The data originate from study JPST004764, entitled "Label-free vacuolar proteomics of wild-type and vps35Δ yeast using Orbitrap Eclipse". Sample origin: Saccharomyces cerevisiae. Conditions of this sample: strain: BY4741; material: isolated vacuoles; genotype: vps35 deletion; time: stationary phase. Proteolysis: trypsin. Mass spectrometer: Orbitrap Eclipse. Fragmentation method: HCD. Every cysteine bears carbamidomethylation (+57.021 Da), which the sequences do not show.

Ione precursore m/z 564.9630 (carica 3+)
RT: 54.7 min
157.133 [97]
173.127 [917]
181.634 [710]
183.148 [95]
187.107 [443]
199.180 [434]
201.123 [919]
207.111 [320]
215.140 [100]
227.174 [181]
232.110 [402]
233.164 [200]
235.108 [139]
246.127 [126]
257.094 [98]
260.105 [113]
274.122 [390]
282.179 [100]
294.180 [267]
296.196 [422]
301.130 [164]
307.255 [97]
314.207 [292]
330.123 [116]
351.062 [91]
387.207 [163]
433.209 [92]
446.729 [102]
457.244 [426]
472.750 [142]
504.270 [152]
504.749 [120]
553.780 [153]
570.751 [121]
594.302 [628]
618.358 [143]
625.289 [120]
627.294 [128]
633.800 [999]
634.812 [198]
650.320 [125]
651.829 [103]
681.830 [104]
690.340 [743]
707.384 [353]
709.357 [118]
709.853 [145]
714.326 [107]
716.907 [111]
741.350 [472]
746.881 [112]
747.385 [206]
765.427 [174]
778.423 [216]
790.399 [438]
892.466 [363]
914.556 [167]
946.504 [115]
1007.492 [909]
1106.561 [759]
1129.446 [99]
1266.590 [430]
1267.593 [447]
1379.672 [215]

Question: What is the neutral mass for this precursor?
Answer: The m/z less the proton mass (1.00728), all multiplied by 3, is 1691.867 Da.

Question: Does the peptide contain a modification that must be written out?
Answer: Modifications to report: none.

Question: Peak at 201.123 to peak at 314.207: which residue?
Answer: Subtraction gives 113.084, which matches the residue mass of leucine or isoleucine (L/I) (113.084).

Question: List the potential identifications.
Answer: ISILCVDNAIHYFK
Probability: 99%

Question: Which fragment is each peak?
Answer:
633.800 y10^2+
201.123 b2
173.127 a2
1007.492 y8
1106.561 y9
690.340 y11^2+
594.302 y4
1267.593 y10 iso1
790.399 y13^2+
199.180 int IL-CO
1266.590 y10
457.244 y3
296.196 b3-H2O
232.110 int CV-CO
274.122 int LC
892.466 y7
707.384 y5
314.207 b3
294.180 y2
778.423 y6
1379.672 y11
227.174 int IL
301.130 int HY
387.207 int ILC
553.780 y9^2+
246.127 int LC-CO
625.289 y10-NH3^2+
260.105 int CV
746.881 y12^2+
681.830 y11-NH3^2+

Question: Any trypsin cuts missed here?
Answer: Missed cleavages: none.

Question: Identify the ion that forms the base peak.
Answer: For m/z 633.800, the assignment is y10^2+: the last 10 residues (CVDNAIHYFK), charge 2+.

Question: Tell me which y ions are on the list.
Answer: y2, y3, y4, y5, y6, y7, y8, y9, y10, y11, y12 and y13.